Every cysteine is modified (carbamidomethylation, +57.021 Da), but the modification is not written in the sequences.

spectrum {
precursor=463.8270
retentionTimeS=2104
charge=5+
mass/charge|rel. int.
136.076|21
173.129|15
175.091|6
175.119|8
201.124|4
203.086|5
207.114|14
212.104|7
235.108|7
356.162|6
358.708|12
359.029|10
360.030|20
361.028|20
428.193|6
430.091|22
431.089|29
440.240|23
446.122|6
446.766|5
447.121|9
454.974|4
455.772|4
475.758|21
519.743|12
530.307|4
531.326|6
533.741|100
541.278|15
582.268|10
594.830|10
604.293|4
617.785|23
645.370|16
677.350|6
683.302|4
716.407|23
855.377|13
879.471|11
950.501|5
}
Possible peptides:
- GPYREDHPNPAMAYANEVKR (0.99)
Modifications: none
Explained intensity: 66%
From protein: 5-phosphohydroxy-L-lysine phospho-lyase (PHYKPL, Q8IUZ5)
Position in protein: 176-195
Organism: Homo sapiens
Observed mass: 2314.099 Da
Order taken from the database: G1-H7, P8-N9, E17-K19
Labelled peaks:
| m/z | ion |
|---|---|
| 175.119 | y1 |
| 531.326 | y4 |
| 645.370 | y5 |
| 716.407 | y6 |
| 358.708 | y6^2+ |
| 879.471 | y7 |
| 440.240 | y7^2+ |
| 950.501 | y8 |
| 475.758 | y8^2+ |
| 541.278 | y9^2+ |
| 855.377 | b7 |
| 428.193 | b7^2+ |
| 533.741 | b9^2+ |
| 356.162 | b9^3+ |
| 582.268 | b10^2+ |
| 617.785 | b11^2+ |
| 683.302 | b12^2+ |
| 175.091 | int(AM-CO) |
| 203.086 | int(AM) |
| 207.114 | int(AY-CO) |
| 212.104 | int(PN) |
| 235.108 | int(AY) |
| 136.076 | immonium Y |

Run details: Source species: Homo sapiens. The protein sample was treated with trypsin for digestion. Fragmentation by HCD.